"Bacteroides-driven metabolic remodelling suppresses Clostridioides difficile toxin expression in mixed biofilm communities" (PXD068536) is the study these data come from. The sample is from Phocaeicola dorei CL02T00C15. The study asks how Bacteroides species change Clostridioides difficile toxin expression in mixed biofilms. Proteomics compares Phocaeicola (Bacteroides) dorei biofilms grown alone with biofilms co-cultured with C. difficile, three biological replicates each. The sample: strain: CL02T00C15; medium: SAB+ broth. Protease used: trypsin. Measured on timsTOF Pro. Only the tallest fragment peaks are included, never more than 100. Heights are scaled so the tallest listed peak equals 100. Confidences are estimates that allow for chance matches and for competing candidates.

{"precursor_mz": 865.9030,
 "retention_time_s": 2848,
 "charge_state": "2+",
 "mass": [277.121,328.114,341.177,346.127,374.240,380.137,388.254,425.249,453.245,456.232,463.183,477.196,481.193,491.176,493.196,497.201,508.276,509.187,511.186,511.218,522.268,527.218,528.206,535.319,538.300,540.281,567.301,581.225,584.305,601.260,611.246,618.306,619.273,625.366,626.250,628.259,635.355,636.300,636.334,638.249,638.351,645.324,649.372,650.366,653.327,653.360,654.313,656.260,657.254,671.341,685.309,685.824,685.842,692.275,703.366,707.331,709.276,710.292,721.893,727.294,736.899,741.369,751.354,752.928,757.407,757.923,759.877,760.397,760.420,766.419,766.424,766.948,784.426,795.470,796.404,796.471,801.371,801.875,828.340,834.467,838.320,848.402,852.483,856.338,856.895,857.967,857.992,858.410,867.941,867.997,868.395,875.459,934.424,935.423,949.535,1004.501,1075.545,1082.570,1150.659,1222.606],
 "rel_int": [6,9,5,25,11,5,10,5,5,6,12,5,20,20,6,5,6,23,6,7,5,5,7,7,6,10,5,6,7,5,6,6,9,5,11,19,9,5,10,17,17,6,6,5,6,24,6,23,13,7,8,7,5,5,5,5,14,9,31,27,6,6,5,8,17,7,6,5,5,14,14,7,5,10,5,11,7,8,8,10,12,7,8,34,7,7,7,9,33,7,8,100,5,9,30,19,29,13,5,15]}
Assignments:
mz,ion
328.114,b3-H2O
346.127,b3
388.254,y3
481.193,a4
491.176,b4-H2O
497.201,int DYFA
509.187,b4
511.218,int YFAE
535.319,y4
628.259,a5
638.249,b5-H2O
649.372,y5
656.260,b5
709.276,b6-H2O
727.294,b6
760.397,y6-H2O
801.371,y13++
801.875,y13++ iso1
828.340,a7
838.320,b7-H2O
856.338,b7
856.895,p-H2O++
875.459,y7
1004.501,y8
1075.545,y9
1222.606,y10
Ranked matches:
1) ETDYFAEPENFLQK [0.99]
Modifications: none
Chemical formula: C79H111N17O27
Monoisotopic mass: 1729.7835 Da
Precursor mass error: +4.6 ppm
Backbone bonds with an ion: 9 of 13
Neutral mass: 1729.791 Da
Residues the ladder does not order: T2-D3, P8-E9, L12-K14